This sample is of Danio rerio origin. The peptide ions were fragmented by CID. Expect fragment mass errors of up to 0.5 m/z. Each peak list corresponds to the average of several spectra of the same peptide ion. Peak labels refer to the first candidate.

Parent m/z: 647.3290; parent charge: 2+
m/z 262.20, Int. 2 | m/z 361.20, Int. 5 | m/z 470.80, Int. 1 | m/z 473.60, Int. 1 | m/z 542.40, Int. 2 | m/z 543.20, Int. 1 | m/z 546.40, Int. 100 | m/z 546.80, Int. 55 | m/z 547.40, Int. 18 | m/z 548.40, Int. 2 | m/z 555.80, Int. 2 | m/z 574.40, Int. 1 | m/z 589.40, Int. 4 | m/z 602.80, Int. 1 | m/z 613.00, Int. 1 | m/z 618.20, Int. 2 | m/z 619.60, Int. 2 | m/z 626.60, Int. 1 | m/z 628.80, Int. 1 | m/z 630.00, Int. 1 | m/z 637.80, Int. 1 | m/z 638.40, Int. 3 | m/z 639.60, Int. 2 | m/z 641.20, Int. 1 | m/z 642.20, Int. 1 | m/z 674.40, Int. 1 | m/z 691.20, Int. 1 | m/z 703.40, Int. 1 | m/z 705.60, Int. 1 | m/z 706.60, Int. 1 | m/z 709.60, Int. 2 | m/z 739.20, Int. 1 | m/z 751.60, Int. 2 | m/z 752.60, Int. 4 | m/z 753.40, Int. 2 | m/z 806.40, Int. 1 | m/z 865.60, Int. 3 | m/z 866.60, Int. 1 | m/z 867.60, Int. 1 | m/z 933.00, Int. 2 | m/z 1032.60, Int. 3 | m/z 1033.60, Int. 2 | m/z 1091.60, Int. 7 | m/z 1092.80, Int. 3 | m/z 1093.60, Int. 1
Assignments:
361.20	y3
589.40	y5
752.60	y6
865.60	y7
546.40	y9²⁺
542.40	b5
1032.60	b9
638.40	parent-H2O²⁺
753.40	y6 M+1
866.60	y7 M+1
1033.60	b9 M+1
Leading candidate: AMPELYDLVSR (0.99)
Modified residues: none
Elemental formula: C57H92N14O18S
Explained intensity: 51%
Bond coverage: 6 of 10